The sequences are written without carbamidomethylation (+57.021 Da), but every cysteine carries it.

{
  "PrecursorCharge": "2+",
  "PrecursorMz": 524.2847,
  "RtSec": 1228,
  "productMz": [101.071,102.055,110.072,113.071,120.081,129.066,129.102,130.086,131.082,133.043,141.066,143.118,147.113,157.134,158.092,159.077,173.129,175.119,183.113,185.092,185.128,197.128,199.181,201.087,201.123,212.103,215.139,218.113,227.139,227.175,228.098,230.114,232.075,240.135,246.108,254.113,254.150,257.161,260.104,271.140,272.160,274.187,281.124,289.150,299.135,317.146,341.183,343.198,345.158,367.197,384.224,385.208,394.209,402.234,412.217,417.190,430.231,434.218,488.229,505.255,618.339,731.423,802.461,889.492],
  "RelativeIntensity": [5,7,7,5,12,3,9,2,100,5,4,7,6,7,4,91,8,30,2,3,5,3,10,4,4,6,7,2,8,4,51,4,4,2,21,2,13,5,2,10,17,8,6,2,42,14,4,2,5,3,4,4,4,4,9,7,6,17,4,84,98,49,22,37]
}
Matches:
1. SASALLACVR (99%)
Modifications: only the fixed ones
Chemical formula: C43H78N14O14S
Monoisotopic mass: 1046.5543 Da
Precursor mass error: +0.6 ppm
Backbone bonds with an ion: 8 of 9
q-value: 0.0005
Species: Homo sapiens
Observed mass: 1046.555 Da
Peptide ends: one end was not made by the enzyme
Stretches of unproven order: S1-A2
Fragment ions: 131.08 -> a2, 618.34 -> y5, 159.08 -> b2, 505.26 -> y4, 228.10 -> b3-H2O, 731.42 -> y6, 299.14 -> b4-H2O, 889.49 -> y8, 175.12 -> y1, 802.46 -> y7, 246.11 -> b3, 434.22 -> y3, 272.16 -> internal SAL, 317.15 -> b4, 254.15 -> internal SAL-H2O, 199.18 -> internal LL-CO, 412.22 -> b5-H2O, 274.19 -> y2, 157.13 -> internal AL-CO, 417.19 -> y3-NH3, 430.23 -> b5, 212.10 -> internal ASA-H2O, 257.16 -> y2-NH3, 185.13 -> internal AL, 345.16 -> internal LAC, 133.04 -> imm C(cam), 402.23 -> a5, 232.08 -> internal AC, 141.07 -> b2-H2O, 158.09 -> y1-NH3, 230.11 -> internal ASA, 488.23 -> y4-NH3, 227.18 -> internal LL, 260.10 -> internal CV, 218.11 -> a3, 289.15 -> a4, 343.20 -> internal ASAL

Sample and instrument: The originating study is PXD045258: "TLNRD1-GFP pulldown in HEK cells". Species: Homo sapiens. Conditions of this sample: strain: HEK293T; material: cell lysate; genotype: transient expression of GFP-TLNRD1; treatment: GFP-TLNRD1 bait; medium: DMEM with 10% fetal bovine serum; extract: GFP-Trap pulldown. The digest was prepared with trypsin. Instrument: Orbitrap Fusion Lumos, HCD.